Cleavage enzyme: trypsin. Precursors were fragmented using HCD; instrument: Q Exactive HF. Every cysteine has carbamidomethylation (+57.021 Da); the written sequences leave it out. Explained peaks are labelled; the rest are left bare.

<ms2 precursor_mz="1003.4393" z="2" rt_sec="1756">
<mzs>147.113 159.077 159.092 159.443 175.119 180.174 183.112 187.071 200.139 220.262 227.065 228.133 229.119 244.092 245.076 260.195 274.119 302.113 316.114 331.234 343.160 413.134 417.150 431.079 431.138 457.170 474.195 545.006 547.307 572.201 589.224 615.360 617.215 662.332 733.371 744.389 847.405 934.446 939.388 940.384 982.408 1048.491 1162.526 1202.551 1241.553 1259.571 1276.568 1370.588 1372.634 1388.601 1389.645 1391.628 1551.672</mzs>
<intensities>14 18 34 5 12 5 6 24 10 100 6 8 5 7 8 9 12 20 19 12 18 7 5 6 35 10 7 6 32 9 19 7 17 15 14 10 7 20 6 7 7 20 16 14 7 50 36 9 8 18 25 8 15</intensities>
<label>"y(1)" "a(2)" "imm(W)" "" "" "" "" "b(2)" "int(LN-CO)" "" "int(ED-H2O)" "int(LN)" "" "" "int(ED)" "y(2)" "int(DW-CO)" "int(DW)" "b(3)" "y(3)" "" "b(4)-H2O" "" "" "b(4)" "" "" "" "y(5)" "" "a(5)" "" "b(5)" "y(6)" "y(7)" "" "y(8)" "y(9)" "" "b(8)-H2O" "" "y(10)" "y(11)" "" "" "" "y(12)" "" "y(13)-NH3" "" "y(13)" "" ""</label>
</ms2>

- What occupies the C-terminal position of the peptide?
  The residue is lysine (K).

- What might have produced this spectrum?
  DAEDWLNNNSNADSEALK
Chance of being right: 99%

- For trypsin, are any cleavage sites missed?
  No, none.

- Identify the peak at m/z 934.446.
  m/z 934.446 is due to y(9), that is, the last 9 residues (SNADSEALK), charge 1+.